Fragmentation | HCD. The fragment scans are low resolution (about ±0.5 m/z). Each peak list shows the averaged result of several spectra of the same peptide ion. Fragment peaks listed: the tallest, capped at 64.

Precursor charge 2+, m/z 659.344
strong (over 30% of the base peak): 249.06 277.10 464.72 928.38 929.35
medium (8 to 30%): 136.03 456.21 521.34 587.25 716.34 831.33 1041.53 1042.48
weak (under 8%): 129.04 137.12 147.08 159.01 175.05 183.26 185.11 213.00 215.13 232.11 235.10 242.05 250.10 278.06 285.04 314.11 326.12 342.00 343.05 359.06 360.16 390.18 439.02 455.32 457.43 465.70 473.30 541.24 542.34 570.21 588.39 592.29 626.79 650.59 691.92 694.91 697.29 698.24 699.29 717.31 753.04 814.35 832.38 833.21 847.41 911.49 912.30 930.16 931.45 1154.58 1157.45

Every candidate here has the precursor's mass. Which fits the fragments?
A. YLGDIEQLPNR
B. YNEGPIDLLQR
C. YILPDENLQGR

Choice C, YILPDENLQGR.

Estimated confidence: almost certain, 99%
Fragment assignments: 175.05: y1, 215.13: y2-NH3, 232.11: y2, 249.06: a2, 277.10: b2, 360.16: y3, 390.18: b3, 456.21: y4-NH3, 464.72: y8²⁺, 473.30: y4, 521.34: y9²⁺, 587.25: y5, 588.39: y5 isotope, 699.29: y6-NH3, 716.34: y6, 717.31: y6 isotope, 814.35: y7-NH3, 831.33: y7, 832.38: y7 isotope, 911.49: y8-NH3, 912.30: y8-NH3 isotope, 928.38: y8, 929.35: y8 isotope, 1041.53: y9, 1042.48: y9 isotope